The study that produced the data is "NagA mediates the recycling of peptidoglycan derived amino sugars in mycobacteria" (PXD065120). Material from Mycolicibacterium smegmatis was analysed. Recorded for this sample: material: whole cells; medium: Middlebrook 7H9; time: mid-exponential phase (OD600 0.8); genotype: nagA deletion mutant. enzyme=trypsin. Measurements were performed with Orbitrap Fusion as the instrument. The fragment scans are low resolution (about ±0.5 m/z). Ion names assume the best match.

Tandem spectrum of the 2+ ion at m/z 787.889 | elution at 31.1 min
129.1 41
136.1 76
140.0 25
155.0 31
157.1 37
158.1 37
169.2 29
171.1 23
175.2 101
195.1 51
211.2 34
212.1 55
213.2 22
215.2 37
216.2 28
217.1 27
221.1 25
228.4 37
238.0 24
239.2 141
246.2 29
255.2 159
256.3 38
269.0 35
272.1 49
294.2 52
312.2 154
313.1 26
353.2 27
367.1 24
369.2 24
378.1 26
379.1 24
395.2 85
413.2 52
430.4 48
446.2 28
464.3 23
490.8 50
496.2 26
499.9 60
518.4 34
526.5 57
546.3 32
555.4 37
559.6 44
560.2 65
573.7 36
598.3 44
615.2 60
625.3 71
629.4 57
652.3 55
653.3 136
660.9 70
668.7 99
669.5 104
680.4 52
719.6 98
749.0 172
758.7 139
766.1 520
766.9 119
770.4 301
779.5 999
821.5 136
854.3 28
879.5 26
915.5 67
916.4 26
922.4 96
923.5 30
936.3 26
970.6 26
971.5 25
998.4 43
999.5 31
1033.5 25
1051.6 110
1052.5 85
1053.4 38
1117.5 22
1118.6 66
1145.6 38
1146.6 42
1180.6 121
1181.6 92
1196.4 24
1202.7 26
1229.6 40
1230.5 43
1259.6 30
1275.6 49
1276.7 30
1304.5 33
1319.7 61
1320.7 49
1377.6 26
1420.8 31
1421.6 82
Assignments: y1-NH3 (158.1) | y1 (175.2) | a2 (211.2) | b2-H2O (221.1) | b2 (239.2) | y2-NH3 (255.2) | y2 (272.1) | y3-NH3 (312.2) | b3 (395.2) | y4-NH3 (413.2) | y4 (430.4) | a4 (496.2) | a5 (625.3) | b5 (653.3) | y11++ (668.7) | y12++ (719.6) | y7 (821.5) | y8 (922.4) | y8 iso1 (923.5) | b8 (998.4) | b8 iso1 (999.5) | y9-H2O (1033.5) | y9 (1051.6) | y9 iso1 (1052.5) | a9 (1117.5) | b9 (1145.6) | y10 (1180.6) | y10 iso1 (1181.6) | b10-NH3 (1229.6) | a11 (1275.6) | y11-NH3 (1319.7) | y11-NH3 iso1 (1320.7)
ID: HTREETPFFTGPR
Certainty: 99%
Next best: n/a
Monoisotopic mass: 1573.7637 Da
Matched intensity: 33%
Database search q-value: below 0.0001
Taxon: Mycolicibacterium smegmatis
Precursor neutral mass: 1573.763 Da
Stretches of unproven order: P7-F8, T10-G11